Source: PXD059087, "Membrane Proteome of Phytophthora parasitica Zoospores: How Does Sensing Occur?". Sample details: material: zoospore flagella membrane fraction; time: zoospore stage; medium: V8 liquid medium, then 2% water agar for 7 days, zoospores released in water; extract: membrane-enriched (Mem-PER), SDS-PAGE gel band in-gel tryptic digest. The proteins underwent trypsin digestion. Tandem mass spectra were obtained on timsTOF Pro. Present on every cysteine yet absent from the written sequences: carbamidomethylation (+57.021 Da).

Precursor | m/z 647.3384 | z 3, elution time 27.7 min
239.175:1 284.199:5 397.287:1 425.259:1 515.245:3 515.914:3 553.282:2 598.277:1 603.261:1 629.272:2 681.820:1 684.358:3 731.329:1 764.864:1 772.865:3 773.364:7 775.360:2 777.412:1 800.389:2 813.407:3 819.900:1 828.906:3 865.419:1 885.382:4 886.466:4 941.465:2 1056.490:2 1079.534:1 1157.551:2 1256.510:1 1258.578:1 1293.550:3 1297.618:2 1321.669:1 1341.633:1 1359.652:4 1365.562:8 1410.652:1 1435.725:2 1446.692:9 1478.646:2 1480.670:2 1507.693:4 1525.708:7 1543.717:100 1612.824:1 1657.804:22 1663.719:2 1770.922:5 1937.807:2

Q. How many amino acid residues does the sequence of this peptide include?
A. Residue count: 17.

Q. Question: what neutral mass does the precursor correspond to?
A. 1938.993 Da, obtained as 3 × (m/z − 1.00728).

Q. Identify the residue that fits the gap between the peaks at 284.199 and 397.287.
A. For a gap of 113.088, the match is leucine or isoleucine (L/I), with residue mass 113.084.

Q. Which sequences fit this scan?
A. GLLLPSTTTDQEMQHIR
How sure: near certain
Next best: none

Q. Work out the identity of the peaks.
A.
  284.199 b3
  397.287 b4
  425.259 y3
  603.261 internal PSTTTD
  684.358 y5
  813.407 y6
  819.900 y14-18^2
  828.906 y14^2
  941.465 y7
  1056.490 y8
  1157.551 y9
  1258.578 y10
  1341.633 y11-18
  1359.652 y11
  1446.692 y12
  1525.708 y13-18
  1543.717 y13

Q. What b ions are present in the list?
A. b3 and b4.

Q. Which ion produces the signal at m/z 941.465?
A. m/z: 941.465 | Ion: y7 | Description: the last 7 residues (QEMQHIR), charge 1+

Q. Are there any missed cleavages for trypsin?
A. Zero missed sites.